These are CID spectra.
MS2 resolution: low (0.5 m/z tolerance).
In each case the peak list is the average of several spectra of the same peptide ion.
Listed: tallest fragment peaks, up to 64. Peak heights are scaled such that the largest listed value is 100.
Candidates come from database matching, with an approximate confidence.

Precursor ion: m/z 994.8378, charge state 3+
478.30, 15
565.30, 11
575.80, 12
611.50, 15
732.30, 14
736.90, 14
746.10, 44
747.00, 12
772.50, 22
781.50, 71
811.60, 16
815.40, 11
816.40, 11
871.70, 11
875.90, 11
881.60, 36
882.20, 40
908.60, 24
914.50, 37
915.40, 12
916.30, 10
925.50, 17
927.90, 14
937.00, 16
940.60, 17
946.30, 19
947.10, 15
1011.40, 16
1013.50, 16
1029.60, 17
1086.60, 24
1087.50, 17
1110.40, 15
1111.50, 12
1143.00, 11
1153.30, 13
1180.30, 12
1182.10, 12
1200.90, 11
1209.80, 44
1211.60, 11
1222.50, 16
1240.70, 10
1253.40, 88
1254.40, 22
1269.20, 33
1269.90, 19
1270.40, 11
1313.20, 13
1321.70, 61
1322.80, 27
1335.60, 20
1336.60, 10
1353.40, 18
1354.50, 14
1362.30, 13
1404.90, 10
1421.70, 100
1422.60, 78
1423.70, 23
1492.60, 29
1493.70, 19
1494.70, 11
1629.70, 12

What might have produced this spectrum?
AAVVHSGGMDEVSLHAPTIVAELHDGEIK - 0.99

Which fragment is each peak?
y9 (1011.40), y10 (1110.40), y13 (1421.70), y14 (1492.60), y15 (1629.70), y15^2+ (815.40), y19^2+ (1029.60), y23^2+ (1209.80), y24^2+ (1253.40), y25^2+ (1321.70), y25^3+ (881.60), y26^3+ (914.50), b5 (478.30), b6 (565.30), b12 (1153.30), b14 (1353.40), b15^2+ (746.10), b16^2+ (781.50), b19^2+ (937.00), b22^2+ (1086.60), b23^2+ (1143.00), b24^2+ (1211.60), b25^2+ (1269.20), b28^3+ (946.30), b13-H2O (1222.50), b15-H2O^2+ (736.90), b19-H2O^2+ (927.90), b27^2+ or y26-H2O^2+ (1362.30), y10 M+1 (1111.50), b14 M+1 (1354.50), y13 M+1 (1422.60), y14 M+1 (1493.70)